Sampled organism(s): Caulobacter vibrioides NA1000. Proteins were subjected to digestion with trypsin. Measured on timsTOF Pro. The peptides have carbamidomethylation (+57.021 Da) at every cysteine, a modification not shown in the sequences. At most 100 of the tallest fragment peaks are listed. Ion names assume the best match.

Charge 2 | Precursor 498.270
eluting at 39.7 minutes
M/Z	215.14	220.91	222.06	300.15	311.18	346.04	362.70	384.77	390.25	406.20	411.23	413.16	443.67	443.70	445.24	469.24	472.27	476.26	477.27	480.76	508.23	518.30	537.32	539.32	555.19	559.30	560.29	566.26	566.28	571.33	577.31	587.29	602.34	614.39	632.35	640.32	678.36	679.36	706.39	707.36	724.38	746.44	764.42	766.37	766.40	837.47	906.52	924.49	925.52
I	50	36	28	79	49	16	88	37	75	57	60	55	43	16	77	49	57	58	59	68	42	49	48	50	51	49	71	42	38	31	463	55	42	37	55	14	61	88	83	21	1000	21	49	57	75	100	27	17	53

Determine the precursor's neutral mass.
Neutral mass: 994.525 Da; formula: (m/z − 1.00728) × 2.

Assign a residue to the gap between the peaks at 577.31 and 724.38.
The separation is 147.07, consistent with phenylalanine (F) at residue mass 147.07.

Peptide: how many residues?
Peptide length = 9 residues.

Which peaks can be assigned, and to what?
y4 = 476.26 | y5 +T = 577.31 | y6 +F = 724.38 | y7 +L = 837.47 | y8 +S = 924.49 | y5-18 = 559.30 | y5-17 = 560.29 | y6-17 = 707.36

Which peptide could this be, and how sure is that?
ASLFTVMAR
Est. probability: 99%

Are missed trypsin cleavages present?
None were missed.

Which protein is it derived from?
Acyl-CoA dehydrogenase, short-chain specific (CCNA_00436, A0A0H3C4N6), residues 162 to 170.

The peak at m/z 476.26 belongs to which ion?
The peak at m/z 476.26 is y4: the last 4 residues (VMAR), charge 1+.

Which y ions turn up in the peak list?
y4, y5, y6, y7 and y8.